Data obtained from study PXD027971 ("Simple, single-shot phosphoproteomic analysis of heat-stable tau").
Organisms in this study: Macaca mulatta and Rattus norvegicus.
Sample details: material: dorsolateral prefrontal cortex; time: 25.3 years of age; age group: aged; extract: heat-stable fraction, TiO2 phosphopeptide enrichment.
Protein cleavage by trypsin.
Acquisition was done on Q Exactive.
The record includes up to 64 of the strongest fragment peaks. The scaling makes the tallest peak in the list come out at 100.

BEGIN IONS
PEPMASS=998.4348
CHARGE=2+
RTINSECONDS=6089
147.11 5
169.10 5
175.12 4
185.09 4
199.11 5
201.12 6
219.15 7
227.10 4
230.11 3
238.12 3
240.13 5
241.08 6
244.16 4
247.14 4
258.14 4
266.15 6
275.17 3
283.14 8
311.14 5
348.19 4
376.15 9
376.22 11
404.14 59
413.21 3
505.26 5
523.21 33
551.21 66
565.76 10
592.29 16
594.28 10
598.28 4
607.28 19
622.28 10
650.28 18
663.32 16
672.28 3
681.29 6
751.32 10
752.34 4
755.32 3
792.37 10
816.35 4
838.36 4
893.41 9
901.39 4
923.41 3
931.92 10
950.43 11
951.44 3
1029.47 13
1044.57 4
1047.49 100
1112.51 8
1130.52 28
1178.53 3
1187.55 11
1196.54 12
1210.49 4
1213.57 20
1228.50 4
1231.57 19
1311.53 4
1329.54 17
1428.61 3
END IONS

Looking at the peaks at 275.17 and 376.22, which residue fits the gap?
A gap of 101.05 fits threonine (T), residue mass 101.05.

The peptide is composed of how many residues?
Peptide length = 17 residues.

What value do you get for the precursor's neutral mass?
Multiplying (m/z − 1.00728) by 2 gives a neutral mass of 1994.855 Da.

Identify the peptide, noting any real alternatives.
QEYFVTT[+79.9663]PGTEASETQK
Match probability: 99%
Close rivals: none

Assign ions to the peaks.
y1 (147.11) | internal VT (201.12) | internal FV-28 (219.15) | a2 (230.11) | b2-17 (241.08) | internal FV (247.14) | y2-17 (258.14) | y2 (275.17) | internal YF-28 (283.14) | internal YF (311.14) | internal FVT (348.19) | y3 (376.22) | b3-17 (404.14) | y4 (505.26) | b4-17 (551.21) | y11-98^2 (565.76) | y5 (592.29) | b5-17 (650.28) | y6 (663.32) | b6-17 (751.32) | y7 (792.37) | y8 (893.41) | y9 (950.43) | y10-18 (1029.47) | y10 (1047.49) | y11-98 (1130.52) | y11-18 (1210.49) | y11 (1228.50) | y12-98 (1231.57) | y12-18 (1311.53) | y12 (1329.54) | y13 (1428.61)